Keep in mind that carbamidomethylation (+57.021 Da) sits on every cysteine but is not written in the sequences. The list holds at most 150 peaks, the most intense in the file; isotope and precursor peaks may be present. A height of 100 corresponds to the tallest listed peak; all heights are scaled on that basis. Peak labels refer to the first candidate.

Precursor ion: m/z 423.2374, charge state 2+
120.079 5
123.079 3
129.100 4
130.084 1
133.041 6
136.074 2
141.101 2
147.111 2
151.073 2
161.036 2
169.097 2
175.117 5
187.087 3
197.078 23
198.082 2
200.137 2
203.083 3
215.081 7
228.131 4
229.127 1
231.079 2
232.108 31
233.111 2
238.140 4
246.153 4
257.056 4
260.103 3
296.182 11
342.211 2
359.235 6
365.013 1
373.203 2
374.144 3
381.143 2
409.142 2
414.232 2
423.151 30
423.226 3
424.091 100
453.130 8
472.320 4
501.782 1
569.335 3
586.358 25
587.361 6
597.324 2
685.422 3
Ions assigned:
232.108: a2
586.358: y5
587.361: y5 iso1
133.041: a1
359.235: y3
175.117: y1
472.320: y4
228.131: internal NI
246.153: y2
569.335: y5-NH3
685.422: y6
374.144: b3
260.103: b2
233.111: a2 iso1
200.137: internal NI-CO
342.211: y3-NH3
229.127: y2-NH3
Peptide matches:
1. CVNIIAR (prob. 99%)
Molecular formula: C35H64N12O10S | Theoretical neutral mass: 844.4589 Da | Error: +1.6 ppm | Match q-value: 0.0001 | Organism: Arabidopsis thaliana | Precursor neutral mass: 844.460 Da | Order taken from the database: none

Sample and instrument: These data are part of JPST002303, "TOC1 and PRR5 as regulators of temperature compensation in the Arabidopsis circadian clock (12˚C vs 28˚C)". Taxonomy: Arabidopsis thaliana. Peptides were produced with trypsin as the protease. The instrument in this experiment was Orbitrap Exploris 480; ions were fragmented by HCD.